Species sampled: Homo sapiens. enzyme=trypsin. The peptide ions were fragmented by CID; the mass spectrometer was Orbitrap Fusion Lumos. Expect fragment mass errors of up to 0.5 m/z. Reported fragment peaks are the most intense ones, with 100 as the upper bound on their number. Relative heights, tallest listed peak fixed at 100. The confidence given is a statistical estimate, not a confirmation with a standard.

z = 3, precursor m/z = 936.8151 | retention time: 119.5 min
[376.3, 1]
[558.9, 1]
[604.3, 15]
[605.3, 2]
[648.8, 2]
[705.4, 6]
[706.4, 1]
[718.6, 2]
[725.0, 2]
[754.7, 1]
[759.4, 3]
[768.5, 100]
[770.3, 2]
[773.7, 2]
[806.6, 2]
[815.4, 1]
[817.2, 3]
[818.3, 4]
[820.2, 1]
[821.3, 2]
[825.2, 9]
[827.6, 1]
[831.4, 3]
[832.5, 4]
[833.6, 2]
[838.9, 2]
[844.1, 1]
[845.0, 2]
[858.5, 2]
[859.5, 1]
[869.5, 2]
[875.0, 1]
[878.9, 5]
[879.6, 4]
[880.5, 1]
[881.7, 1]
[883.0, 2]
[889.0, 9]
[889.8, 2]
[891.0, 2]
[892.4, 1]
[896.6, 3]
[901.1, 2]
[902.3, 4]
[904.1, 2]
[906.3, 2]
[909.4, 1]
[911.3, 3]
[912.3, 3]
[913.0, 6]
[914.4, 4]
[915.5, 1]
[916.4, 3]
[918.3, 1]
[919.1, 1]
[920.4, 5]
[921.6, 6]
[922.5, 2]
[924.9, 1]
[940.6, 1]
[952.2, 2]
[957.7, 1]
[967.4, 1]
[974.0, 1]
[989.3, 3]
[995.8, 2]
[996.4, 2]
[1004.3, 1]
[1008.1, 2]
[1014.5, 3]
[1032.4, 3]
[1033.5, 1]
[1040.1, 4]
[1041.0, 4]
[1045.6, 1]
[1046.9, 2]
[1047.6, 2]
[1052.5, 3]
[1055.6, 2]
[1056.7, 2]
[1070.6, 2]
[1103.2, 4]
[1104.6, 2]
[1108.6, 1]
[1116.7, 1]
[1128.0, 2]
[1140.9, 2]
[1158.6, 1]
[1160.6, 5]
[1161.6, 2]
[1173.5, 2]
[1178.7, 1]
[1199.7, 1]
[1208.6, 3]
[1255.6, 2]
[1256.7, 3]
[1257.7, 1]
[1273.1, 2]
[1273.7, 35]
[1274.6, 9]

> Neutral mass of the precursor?
Mass (neutral) 2807.423 Da, computed as (m/z − 1.00728) × 3.

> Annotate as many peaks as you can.
mz,ion
604.3,y3
605.3,y3 M+1
705.4,y4
706.4,y4 M+1
768.5,y12++
818.3,y5
825.2,y13++
878.9,b16++
889.0,y14++
916.4,b8-NH3
1014.5,b9-H2O
1032.4,b9
1033.5,b9 M+1
1103.2,b20++
1160.6,b10
1161.6,b10 M+1
1255.6,b11-H2O
1273.7,b11
1274.6,b11 M+1

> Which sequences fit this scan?
NENPVDYTVQIPPSTTYAITPMK[+229.1629] - confident

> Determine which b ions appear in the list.
b9, b10, b11, b16 and b20.

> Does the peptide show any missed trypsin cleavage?
No missed cleavages.

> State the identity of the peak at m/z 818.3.
That peak, m/z 818.3, is y5: the last 5 residues (ITPMK), charge 1+.

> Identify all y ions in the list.
y3, y4, y5, y12, y13 and y14.